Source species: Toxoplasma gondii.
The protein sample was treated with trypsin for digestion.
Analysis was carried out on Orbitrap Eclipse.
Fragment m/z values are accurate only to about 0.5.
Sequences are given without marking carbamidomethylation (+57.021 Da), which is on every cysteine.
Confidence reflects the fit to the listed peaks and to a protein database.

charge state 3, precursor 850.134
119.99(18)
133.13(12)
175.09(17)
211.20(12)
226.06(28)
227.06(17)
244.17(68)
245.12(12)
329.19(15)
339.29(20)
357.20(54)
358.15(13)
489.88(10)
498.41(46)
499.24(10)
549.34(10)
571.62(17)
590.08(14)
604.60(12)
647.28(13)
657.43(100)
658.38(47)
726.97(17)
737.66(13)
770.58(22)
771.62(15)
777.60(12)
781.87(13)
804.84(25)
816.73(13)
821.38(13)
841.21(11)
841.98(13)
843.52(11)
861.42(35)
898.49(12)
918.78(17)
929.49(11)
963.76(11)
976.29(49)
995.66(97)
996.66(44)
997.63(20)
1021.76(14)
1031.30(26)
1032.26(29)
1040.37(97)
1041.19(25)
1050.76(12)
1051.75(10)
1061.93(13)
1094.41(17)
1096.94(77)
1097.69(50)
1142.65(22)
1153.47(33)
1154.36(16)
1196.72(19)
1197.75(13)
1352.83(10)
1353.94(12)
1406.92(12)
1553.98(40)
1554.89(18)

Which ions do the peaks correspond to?
175.09 y1 | 244.17 b2 | 329.19 a3 or y6++ | 339.29 b3-H2O | 357.20 b3 | 358.15 b3 M+1 | 498.41 y9++ | 549.34 b9++ | 647.28 b11++ | 657.43 y6 | 658.38 y6 M+1 | 770.58 y7 | 777.60 b13++ | 804.84 y14++ | 861.42 y15++ | 898.49 y8 | 918.78 y16++ | 976.29 y17++ | 995.66 y9 | 996.66 y9 M+1 | 1021.76 b18-H2O++ | 1040.37 y18++ | 1096.94 y19++ | 1142.65 y10 | 1153.47 y20++ | 1196.72 b10 | 1197.75 b10 M+1 | 1352.83 y12 | 1406.92 b12 | 1553.98 b13 | 1554.89 b13 M+1

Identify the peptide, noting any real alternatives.
DQLLQDDLRVPLFPQLPASVQR [0.99]

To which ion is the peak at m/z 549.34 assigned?
The ion b9++ gives the peak at m/z 549.34; it corresponds to the first 9 residues (DQLLQDDLR), charge 2+.

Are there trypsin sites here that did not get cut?
1 skipped, after R9.